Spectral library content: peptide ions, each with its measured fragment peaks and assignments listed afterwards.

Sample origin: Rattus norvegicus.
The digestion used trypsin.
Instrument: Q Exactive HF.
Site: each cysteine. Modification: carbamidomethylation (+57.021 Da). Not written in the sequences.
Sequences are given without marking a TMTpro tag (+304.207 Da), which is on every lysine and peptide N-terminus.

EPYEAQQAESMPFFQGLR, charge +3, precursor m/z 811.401
pic 110.071 / 9
pic 120.081 / 18 [immonium F]
pic 136.076 / 8 [immonium Y]
pic 159.092 / 11
pic 175.119 / 10 [y1]
pic 217.134 / 6
pic 230.170 / 9
pic 245.128 / 5
pic 305.214 / 12 [whole tag]
pic 323.225 / 9
pic 415.174 / 12
pic 432.200 / 7
pic 434.257 / 17 [b1]
pic 440.283 / 5
pic 451.320 / 10
pic 505.330 / 7
pic 519.310 / 13
pic 632.394 / 16
pic 694.375 / 16 [b3]
pic 731.461 / 9
pic 802.498 / 10
pic 823.415 / 27 [b4]
pic 864.472 / 31 [y7]
pic 894.452 / 14 [b5]
pic 1022.508 / 7 [b6]
pic 1082.545 / 13 [y9]
pic 1116.731 / 6
pic 1120.513 / 14
pic 1211.586 / 11 [y10]
pic 1219.581 / 5
pic 1282.626 / 9 [y11]
pic 1316.633 / 10
pic 1389.671 / 8
pic 1443.680 / 10
pic 1447.698 / 14
pic 1460.705 / 95
pic 1464.718 / 100
pic 1489.701 / 9
pic 1620.839 / 69
pic 1621.039 / 8
Confidence: 99%

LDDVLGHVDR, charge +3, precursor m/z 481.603
pic 110.071 / 47 [immonium H]
pic 120.081 / 23
pic 136.076 / 84
pic 169.133 / 8
pic 175.119 / 21 [y1]
pic 187.144 / 16
pic 195.088 / 10
pic 212.103 / 14
pic 230.170 / 12
pic 305.214 / 26 [whole tag]
pic 323.225 / 18
pic 388.288 / 14
pic 389.215 / 15 [y3]
pic 418.298 / 17 [b1]
pic 440.284 / 12
pic 451.320 / 77
pic 527.276 / 14
pic 533.325 / 13 [b2]
pic 548.373 / 100
pic 559.240 / 9
pic 583.294 / 14 [y5]
pic 584.297 / 38
pic 648.352 / 32 [b3]
pic 649.355 / 60
pic 697.381 / 22
pic 748.424 / 18
pic 772.485 / 30
pic 782.454 / 8
pic 787.471 / 12
pic 885.569 / 17
pic 900.555 / 8
pic 942.590 / 92
pic 1027.679 / 33
pic 1055.674 / 57
pic 1075.532 / 9
pic 1117.585 / 11
pic 1218.738 / 10
pic 1231.653 / 9
pic 1254.645 / 14
pic 1447.804 / 17
Confidence: 99%

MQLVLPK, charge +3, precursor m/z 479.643
pic 110.071 / 5
pic 120.081 / 17
pic 136.076 / 22
pic 159.092 / 3
pic 179.048 / 3
pic 183.113 / 3
pic 201.123 / 5
pic 229.118 / 5
pic 230.170 / 6
pic 251.103 / 6
pic 280.096 / 3
pic 305.214 / 10 [whole tag]
pic 348.257 / 4
pic 388.288 / 5
pic 404.283 / 3
pic 436.255 / 17 [b1]
pic 440.283 / 6
pic 450.317 / 3
pic 451.320 / 53 [y1]
pic 453.281 / 5
pic 496.273 / 6
pic 511.284 / 2
pic 536.318 / 3 [a2]
pic 537.337 / 4
pic 547.370 / 3
pic 548.373 / 100 [y2]
pic 564.314 / 66 [b2]
pic 565.363 / 2
pic 566.347 / 19
pic 599.391 / 3
pic 649.404 / 11 [a3]
pic 661.457 / 8 [y3]
pic 663.382 / 4
pic 676.394 / 3
pic 677.397 / 74 [b3]
pic 729.410 / 10
pic 748.471 / 5 [a4]
pic 776.466 / 32 [b4]
pic 844.437 / 6
pic 889.549 / 2 [b5]
Confidence: 99%

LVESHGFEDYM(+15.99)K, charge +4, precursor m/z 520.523
pic 110.071 / 67 [immonium H]
pic 120.081 / 15 [immonium F]
pic 136.076 / 53 [immonium Y]
pic 177.102 / 4
pic 230.170 / 6
pic 305.214 / 19 [whole tag]
pic 323.225 / 10
pic 388.288 / 12
pic 418.298 / 16 [b1]
pic 440.283 / 14
pic 451.320 / 60 [y1]
pic 517.367 / 10 [b2]
pic 534.357 / 26 [y2-CH4SO]
pic 586.225 / 5
pic 598.354 / 11 [y2]
pic 646.410 / 18 [b3]
pic 673.257 / 4
pic 697.420 / 5 [y3-CH4SO]
pic 715.431 / 7 [b4-H2O]
pic 733.442 / 27 [b4]
pic 842.505 / 11 [a5]
pic 852.490 / 6 [b5-H2O]
pic 870.500 / 17 [b5]
pic 927.521 / 34 [b6]
pic 995.601 / 18
pic 1046.595 / 12 [a7]
pic 1074.589 / 13 [b7]
pic 1104.666 / 7
pic 1132.660 / 33
pic 1163.539 / 10
pic 1203.632 / 21 [b8]
pic 1241.724 / 6
pic 1269.719 / 7
pic 1282.638 / 5 [y8-CH4SO]
pic 1300.649 / 9 [b9-H2O]
pic 1318.660 / 100 [b9]
pic 1453.728 / 9 [a10]
pic 1464.902 / 4
pic 1481.721 / 6 [b10]
pic 1650.983 / 10
Confidence: 99%

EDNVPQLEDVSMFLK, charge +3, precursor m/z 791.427
pic 115.086 / 5
pic 120.081 / 3 [immonium F]
pic 198.124 / 3 [PQ-CO internal]
pic 226.118 / 19 [PQ internal]
pic 230.170 / 2
pic 243.134 / 2 [LE internal]
pic 305.214 / 2 [whole tag]
pic 339.202 / 6 [PQL internal]
pic 358.161 / 3 [LED internal]
pic 388.288 / 1
pic 434.257 / 2 [b1]
pic 451.320 / 29 [y1]
pic 468.245 / 7 [PQLE internal]
pic 549.284 / 4 [b2]
pic 550.388 / 2
pic 564.404 / 23 [y2]
pic 566.244 / 3
pic 583.272 / 21 [PQLED internal]
pic 635.332 / 2 [a3]
pic 663.327 / 26 [b3]
pic 682.341 / 2 [PQLEDV internal]
pic 711.472 / 22 [y3]
pic 734.400 / 19 [a4]
pic 744.384 / 1 [b4-H2O]
pic 751.361 / 3
pic 761.392 / 3
pic 762.395 / 100 [b4]
pic 769.372 / 2
pic 842.512 / 8 [y4]
pic 859.447 / 2 [b5]
pic 929.544 / 16 [y5]
pic 959.509 / 1 [a6]
pic 970.481 / 2 [b6-NH3]
pic 987.506 / 18 [b6]
pic 1028.612 / 2 [y6]
pic 1100.590 / 8 [b7]
pic 1143.639 / 2 [y7]
pic 1229.632 / 3 [b8]
pic 1344.660 / 5 [b9]
pic 1512.747 / 2 [b11-H2O]
Confidence: 99%

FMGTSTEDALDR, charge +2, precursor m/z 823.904
pic 158.092 / 2 [y1-NH3]
pic 175.119 / 25 [y1]
pic 230.170 / 4
pic 273.119 / 3 [y2-NH3]
pic 305.214 / 4 [whole tag]
pic 424.288 / 4 [a1]
pic 452.283 / 11 [b1]
pic 474.267 / 33 [y4]
pic 583.323 / 5 [b2]
pic 589.294 / 7 [y5]
pic 640.345 / 3 [b3]
pic 741.393 / 5 [b4]
pic 801.891 / 2
pic 819.384 / 2 [y7]
pic 828.424 / 3 [b5]
pic 906.417 / 3 [y8]
pic 911.461 / 2 [b6-H2O]
pic 1007.464 / 2 [y9]
pic 1058.515 / 2 [b7]
pic 1064.486 / 8 [y10]
pic 1173.542 / 11 [b8]
pic 1195.525 / 12 [y11]
pic 1244.579 / 4 [b9]
pic 1311.549 / 4
pic 1316.568 / 6
pic 1342.593 / 4
pic 1414.627 / 3
pic 1417.639 / 5
pic 1428.641 / 2
pic 1441.636 / 3
pic 1446.652 / 3
pic 1468.643 / 8
pic 1471.657 / 2
pic 1472.679 / 6 [b11]
pic 1473.663 / 9
pic 1485.662 / 59
pic 1490.678 / 81
pic 1515.664 / 9
pic 1628.788 / 4
pic 1646.799 / 100 [p]
Confidence: 99%